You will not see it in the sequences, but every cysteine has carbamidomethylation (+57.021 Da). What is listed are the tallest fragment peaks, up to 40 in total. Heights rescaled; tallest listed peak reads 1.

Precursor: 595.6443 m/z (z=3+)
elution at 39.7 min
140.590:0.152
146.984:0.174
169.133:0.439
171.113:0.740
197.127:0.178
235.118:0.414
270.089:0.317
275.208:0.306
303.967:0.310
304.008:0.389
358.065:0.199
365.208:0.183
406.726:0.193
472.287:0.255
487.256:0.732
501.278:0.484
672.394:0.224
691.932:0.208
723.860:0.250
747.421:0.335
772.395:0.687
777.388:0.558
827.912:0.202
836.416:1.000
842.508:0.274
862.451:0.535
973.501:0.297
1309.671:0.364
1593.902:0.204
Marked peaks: [(275.208, "y2 +KK"), (747.421, "y6"), (862.451, "y7 +D"), (1309.671, "y11"), (723.860, "y12++ +H"), (772.395, "y13++ +P"), (836.416, "y15++ +GA"), (171.113, "b2 +IG"), (365.208, "y6-H2O++"), (973.501, "y8-NH3"), (827.912, "y15-NH3++"), (235.118, "int PH")]
ID: IGAPHFTAQDEETLKK
P(correct): 0.99
Other candidates: none found
PTMs: none; Chemical formula: C79H125N21O26; Error: +0.3 ppm; Matched intensity: 50%; Bonds covered: 8 of 15; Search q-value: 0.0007; Protein: Phosphodiesterase (pde6a, Q800E7); Position in protein: 199-214; Measured neutral mass: 1783.911 Da; Residues the ladder does not order: F6-Q9, E11-L14

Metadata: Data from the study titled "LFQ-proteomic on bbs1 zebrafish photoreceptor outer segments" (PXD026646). This one is from Danio rerio. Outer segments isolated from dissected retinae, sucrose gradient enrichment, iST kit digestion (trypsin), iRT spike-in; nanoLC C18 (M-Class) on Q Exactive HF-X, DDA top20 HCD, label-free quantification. Conditions of this sample: material: photoreceptor outer segments (retina); genotype: wild type sibling; time: adult, 5 months; extract: sucrose gradient enriched outer segments. Peptides were generated by digestion with trypsin. Frag. method: HCD.